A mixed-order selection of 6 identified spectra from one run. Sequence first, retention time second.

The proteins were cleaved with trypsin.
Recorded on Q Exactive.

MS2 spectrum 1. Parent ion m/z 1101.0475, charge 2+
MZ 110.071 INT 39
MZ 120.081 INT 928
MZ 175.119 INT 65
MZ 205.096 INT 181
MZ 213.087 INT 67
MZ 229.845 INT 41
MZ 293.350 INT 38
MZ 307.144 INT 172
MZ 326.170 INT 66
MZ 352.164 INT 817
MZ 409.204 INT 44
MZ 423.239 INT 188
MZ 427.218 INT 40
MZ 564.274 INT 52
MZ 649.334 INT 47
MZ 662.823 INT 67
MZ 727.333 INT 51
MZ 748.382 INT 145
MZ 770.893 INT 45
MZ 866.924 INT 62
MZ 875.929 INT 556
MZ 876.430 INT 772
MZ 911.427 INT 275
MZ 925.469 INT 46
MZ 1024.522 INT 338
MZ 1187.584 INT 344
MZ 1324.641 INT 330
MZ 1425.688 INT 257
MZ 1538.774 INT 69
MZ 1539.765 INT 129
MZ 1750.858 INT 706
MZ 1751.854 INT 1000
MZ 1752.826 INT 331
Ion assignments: y1+ +R (175.119), y8+ (1024.522), y9+ +Y (1187.584), y10+ +H (1324.641), y10++ (662.823), y11+ +T (1425.688), y12+ +L (1538.774), y14+ +PD (1750.858), y14++ (875.929), y15++ +V (925.469), b2+ +FG (205.096), b3+ +F (352.164), y14-H2O++ (866.924), internal PD (213.087), internal PDL (326.170), internal PDLT (427.218), internal PDLTH (564.274), imm(H) (110.071), imm(F) (120.081), y14++ isotope (876.430), y14+ isotope (1751.854)
Peptide candidates:
#1 FGFVPDLTHYLYTNNMLR	almost certain, 99%
Recorded at 201.9 min

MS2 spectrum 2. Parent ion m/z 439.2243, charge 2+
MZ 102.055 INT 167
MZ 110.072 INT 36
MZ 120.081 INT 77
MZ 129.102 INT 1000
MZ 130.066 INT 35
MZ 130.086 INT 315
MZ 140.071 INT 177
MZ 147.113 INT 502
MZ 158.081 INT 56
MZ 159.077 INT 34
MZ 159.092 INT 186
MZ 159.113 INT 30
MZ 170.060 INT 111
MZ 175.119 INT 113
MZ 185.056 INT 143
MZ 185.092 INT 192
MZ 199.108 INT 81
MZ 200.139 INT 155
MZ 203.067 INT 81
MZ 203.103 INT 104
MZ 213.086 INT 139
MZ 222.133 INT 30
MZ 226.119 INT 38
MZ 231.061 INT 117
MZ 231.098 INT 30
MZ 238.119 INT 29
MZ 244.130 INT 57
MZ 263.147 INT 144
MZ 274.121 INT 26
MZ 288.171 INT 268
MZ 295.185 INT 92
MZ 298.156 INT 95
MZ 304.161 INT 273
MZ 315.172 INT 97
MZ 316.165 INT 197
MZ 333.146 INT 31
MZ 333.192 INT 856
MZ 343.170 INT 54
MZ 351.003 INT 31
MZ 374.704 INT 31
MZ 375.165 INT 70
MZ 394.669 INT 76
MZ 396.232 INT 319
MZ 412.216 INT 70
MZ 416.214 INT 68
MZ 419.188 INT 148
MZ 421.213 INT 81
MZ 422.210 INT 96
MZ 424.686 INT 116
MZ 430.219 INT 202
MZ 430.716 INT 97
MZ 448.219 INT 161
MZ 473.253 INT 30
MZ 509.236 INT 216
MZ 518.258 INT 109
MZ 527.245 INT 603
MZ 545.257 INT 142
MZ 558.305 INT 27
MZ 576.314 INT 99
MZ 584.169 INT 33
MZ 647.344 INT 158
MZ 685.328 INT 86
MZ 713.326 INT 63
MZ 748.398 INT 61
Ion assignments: y1+ +K (147.113), y2+ +W (333.192), y3+ +D (448.219), y4+ +K (576.314), y6+ +TA (748.398), y6++ (374.704), b2+ +ET (231.098), b5+ +AKD (545.257), y1-H2O+ (129.102), y1-NH3+ (130.086), y2-NH3+ (316.165), y4-H2O+ (558.305), y5-H2O++ (315.172), b2-H2O+ (213.086), b4-H2O+ (412.216), b5-H2O+ (527.245), b6-H2O+ (713.326), a1+ (102.055), a2+ (203.103), prec-H2O++ (430.219), prec-NH3++ (430.716), internal AK (200.139), internal KD (244.130), internal TAKD (416.214), imm(W) (159.092)
Peptide candidates:
#1 ETAKDWK	almost certain, 99%
Recorded at 20.2 min

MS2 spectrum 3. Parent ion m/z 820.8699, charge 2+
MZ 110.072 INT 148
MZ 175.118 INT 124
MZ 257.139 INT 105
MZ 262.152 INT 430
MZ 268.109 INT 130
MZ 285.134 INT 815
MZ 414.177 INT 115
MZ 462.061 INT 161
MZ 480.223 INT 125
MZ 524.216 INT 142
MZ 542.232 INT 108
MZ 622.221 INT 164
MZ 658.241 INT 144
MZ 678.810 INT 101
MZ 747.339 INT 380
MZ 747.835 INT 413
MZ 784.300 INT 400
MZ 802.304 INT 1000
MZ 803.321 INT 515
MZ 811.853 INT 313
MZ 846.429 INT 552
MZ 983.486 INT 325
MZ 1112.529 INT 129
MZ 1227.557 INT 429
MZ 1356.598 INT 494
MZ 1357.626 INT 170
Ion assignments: y1+ +R (175.118), y2+ +S (262.152), y8+ (846.429), y9+ +H (983.486), y10+ +E (1112.529), y11+ +D (1227.557), y12+ +E (1356.598), y12++ (678.810), y13++ +H (747.339), b2+ +FH (285.134), b3+ +E (414.177), b5+ +DE (658.241), a2+ (257.139), prec-H2O++ (811.853), imm(H) (110.072), y13++ isotope (747.835)
Peptide candidates:
#1 FHEDEHGEVVAESR	almost certain, 99%
Recorded at 38.7 min

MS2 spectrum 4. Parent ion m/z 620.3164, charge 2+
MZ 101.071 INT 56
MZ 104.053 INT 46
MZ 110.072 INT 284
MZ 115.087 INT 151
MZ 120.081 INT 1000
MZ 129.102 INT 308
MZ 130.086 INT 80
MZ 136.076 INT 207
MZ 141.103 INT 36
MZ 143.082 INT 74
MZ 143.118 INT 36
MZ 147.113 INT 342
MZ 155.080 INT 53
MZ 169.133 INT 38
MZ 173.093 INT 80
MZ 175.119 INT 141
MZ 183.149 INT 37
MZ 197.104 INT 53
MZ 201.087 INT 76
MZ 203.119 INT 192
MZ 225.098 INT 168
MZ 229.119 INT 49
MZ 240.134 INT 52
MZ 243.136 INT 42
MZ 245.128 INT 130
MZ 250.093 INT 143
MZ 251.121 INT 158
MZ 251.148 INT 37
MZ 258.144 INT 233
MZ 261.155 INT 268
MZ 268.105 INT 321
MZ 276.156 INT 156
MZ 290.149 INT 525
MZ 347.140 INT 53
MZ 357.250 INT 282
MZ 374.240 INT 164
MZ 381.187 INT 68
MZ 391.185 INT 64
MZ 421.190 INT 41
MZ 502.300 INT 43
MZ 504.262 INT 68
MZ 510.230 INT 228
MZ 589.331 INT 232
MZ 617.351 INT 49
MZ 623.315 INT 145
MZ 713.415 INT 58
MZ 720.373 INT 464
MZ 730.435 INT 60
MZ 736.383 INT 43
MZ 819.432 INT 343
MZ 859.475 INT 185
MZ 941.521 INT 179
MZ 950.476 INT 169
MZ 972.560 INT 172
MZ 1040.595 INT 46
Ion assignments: y1+ +K (147.113), y3+ +GG (261.155), y4+ +I (374.240), y5+ +Q (502.300), y6+ +S (589.331), y7+ +M (720.373), y8+ +V (819.432), y9+ +M (950.476), b2+ +AA (143.082), b3+ +F (290.149), b4+ +M (421.190), y1-H2O+ (129.102), y1-NH3+ (130.086), a2+ (115.087), internal MSQ (347.140), imm(Q) (101.071), imm(M) (104.053), imm(F) (120.081)
Peptide candidates:
#1 AAFMVMSQIGGK	almost certain, 99%
Recorded at 112.8 min

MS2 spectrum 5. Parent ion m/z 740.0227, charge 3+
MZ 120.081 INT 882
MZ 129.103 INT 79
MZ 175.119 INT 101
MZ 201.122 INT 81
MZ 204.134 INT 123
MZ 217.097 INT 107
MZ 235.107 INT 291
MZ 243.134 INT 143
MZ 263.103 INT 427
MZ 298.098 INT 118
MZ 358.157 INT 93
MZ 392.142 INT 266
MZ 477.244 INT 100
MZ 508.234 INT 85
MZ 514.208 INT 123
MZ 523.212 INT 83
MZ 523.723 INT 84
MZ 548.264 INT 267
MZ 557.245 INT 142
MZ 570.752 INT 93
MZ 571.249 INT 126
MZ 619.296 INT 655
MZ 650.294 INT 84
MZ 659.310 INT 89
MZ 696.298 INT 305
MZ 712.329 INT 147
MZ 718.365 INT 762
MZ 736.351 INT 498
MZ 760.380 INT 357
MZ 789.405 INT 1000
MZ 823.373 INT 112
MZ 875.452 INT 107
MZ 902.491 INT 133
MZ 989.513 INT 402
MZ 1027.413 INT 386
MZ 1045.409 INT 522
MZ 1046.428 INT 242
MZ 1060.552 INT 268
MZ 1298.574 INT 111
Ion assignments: y1+ +R (175.119), y4+ +QNM (548.264), y5+ +A (619.296), y6+ +V (718.365), y7+ +A (789.405), y8+ +L (902.491), y9+ +S (989.513), y10+ +A (1060.552), b2+ +C(cam)H (298.098), b4+ +PL (508.234), b6+ +GM (696.298), b9+ +FDS (1045.409), b9++ (523.212), b9-H2O+ (1027.413), b9-H2O++ (514.208), b10-H2O++ (570.752), b12-H2O+ (1298.574), internal SI (201.122), internal FD-CO (235.107), internal FD (263.103), imm(F) (120.081), b10-H2O++ isotope (571.249)
Peptide candidates:
#1 C(cam)HPLGMFDSIASLAVAQNMR	almost certain, 99%
Recorded at 181.1 min

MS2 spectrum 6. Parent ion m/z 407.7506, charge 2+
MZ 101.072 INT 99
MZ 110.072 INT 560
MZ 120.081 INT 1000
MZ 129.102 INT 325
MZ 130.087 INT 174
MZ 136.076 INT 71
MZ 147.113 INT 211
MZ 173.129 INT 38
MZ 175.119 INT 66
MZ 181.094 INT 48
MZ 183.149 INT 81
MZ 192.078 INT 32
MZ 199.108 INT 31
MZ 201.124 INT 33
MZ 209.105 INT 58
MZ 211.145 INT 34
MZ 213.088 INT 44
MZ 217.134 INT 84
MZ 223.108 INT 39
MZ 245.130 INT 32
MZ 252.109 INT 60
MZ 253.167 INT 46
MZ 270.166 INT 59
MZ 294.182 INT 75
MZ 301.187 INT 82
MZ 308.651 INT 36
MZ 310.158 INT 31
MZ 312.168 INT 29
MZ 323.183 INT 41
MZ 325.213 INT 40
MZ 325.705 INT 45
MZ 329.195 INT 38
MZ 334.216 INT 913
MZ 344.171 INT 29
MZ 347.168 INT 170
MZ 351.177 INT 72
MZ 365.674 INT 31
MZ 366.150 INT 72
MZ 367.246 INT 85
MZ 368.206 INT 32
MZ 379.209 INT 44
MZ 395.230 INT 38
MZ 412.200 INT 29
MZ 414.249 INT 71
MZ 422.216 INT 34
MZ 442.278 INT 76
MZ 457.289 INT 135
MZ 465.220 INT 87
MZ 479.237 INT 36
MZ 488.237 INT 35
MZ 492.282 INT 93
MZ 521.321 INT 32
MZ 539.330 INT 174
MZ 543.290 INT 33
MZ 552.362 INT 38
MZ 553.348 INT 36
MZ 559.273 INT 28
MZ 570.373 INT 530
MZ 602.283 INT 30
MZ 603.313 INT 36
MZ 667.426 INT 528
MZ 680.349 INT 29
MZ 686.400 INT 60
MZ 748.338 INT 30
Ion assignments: y1+ +K (147.113), y3+ +PG (301.187), y4+ +R (457.289), y5+ +L (570.373), y6+ +P (667.426), y6++ (334.216), b2+ +FP (245.130), y1-H2O+ (129.102), y1-NH3+ (130.087), y5-NH3+ (553.348), y6-NH3++ (325.705), a2+ (217.134), internal PL-CO (183.149), internal PL (211.145), internal PLR (367.246), internal PLRPG (521.321), imm(F) (120.081)
Peptide candidates:
#1 FPLRPGK	almost certain, 98%
Recorded at 40.2 min